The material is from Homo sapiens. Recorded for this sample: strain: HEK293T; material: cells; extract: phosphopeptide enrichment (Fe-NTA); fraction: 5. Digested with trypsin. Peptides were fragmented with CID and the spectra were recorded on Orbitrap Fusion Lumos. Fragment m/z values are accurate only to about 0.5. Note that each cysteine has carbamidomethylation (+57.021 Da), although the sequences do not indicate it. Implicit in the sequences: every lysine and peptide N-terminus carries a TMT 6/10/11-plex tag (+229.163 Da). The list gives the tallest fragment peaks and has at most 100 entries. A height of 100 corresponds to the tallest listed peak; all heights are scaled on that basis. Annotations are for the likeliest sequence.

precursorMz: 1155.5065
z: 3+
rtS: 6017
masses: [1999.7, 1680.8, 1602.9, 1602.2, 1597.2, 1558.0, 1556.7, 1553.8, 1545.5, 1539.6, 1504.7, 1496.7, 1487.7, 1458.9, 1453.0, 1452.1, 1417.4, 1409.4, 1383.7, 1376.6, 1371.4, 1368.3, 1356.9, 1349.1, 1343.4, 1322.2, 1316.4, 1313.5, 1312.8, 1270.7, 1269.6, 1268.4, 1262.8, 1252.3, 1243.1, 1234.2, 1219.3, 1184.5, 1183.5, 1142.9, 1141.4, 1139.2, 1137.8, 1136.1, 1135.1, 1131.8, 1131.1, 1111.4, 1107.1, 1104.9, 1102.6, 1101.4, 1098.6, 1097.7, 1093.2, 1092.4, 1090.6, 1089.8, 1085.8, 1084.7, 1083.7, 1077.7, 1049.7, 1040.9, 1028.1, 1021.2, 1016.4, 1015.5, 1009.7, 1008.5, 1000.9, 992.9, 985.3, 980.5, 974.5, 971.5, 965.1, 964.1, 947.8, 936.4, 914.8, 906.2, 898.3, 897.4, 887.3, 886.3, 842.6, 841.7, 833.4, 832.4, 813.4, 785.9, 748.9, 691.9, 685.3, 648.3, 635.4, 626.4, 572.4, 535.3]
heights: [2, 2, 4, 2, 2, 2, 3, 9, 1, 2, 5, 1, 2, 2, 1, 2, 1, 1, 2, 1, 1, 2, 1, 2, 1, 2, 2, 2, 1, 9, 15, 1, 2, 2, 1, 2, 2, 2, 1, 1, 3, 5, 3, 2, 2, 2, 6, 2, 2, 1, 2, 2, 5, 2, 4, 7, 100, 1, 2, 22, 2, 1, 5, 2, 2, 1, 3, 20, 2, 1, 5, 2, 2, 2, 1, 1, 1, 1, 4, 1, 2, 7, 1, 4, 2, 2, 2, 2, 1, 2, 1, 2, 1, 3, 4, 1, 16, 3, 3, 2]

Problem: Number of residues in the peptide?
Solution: A total of 28 residues.

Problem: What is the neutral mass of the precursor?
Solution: The expression (m/z − 1.00728) × 3 evaluates to 3463.498 Da.

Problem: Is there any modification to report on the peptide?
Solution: Yes, this peptide has phosphorylation on S7 and phosphorylation on S8.

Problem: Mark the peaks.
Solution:
mz,ion
572.4,b(4)
635.4,y(12)++
685.3,b(5)
691.9,y(13)++
886.3,y(8)
906.2,y(16)++
1092.4,y(19)++
1269.6,y(12)
1270.7,y(12) iso1
1452.1,b(24)-H3PO4++
1556.7,b(12)-H3PO4

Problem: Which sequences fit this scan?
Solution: ASALLFS(+79.97)S(+79.97)DEEDQWNIPASQTHLASDSR
Match confidence: 0.98